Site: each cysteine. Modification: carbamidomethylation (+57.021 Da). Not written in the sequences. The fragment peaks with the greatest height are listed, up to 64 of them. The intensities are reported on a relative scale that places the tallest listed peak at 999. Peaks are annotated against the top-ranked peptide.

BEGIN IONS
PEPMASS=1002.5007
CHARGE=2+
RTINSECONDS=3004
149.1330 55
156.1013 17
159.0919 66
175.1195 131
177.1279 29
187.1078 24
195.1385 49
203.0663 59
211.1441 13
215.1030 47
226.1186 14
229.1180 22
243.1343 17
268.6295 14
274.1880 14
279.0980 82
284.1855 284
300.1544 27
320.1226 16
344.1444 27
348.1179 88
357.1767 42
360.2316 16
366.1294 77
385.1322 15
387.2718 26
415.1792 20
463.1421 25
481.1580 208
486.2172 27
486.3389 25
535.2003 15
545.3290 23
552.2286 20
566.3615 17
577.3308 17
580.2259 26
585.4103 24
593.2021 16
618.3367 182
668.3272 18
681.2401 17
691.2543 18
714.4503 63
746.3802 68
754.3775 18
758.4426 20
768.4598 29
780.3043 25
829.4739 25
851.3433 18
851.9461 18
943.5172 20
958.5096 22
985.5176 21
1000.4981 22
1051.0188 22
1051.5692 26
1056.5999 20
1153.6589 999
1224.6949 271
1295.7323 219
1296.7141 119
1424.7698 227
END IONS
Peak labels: 175.1195: y1+, 274.1880: y2+, 387.2718: y3+, 486.3389: y4+, 585.4103: y5+, 714.4503: y6+, 829.4739: y7+, 943.5172: y8+, 1056.5999: y9+, 1153.6589: y10+, 577.3308: y10++, 1224.6949: y11+, 1295.7323: y12+, 1424.7698: y13+, 203.0663: b2+, 366.1294: b3+, 481.1580: b4+, 580.2259: b5+, 780.3043: b7+, 851.3433: b8+, 348.1179: b3-H2O+, 463.1421: b4-H2O+, 691.2543: b6-H2O+, 552.2286: a5+, 187.1078: internal DV-CO, 211.1441: internal PL, 215.1030: internal DV, 229.1180: internal VE, 279.0980: internal YD, 300.1544: internal VEA, 344.1444: internal DVE, 415.1792: internal DVEA, 668.3272: internal PLNDEV
Possible peptides:
1) DSYDVEAAPLNDEVVLVR (prob. 99%)
PTMs: none | Calculated monoisotopic mass: 2002.9848 Da | Mass error: +1.0 ppm | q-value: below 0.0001 | Protein: Lipoprotein (MXAN_0026, Q1DGB4) | Residues: 87-104 | Species: Myxococcus xanthus | Residues whose order the peaks leave open: D1-S2

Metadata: The sample under study is from Myxococcus xanthus DK 1622. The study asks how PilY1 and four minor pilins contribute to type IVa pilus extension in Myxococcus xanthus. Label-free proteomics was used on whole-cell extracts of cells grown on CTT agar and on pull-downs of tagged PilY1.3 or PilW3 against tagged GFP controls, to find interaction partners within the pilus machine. Recorded for this sample: strain: DK1622 derivative. Proteins were subjected to digestion with trypsin. MS used: Q Exactive.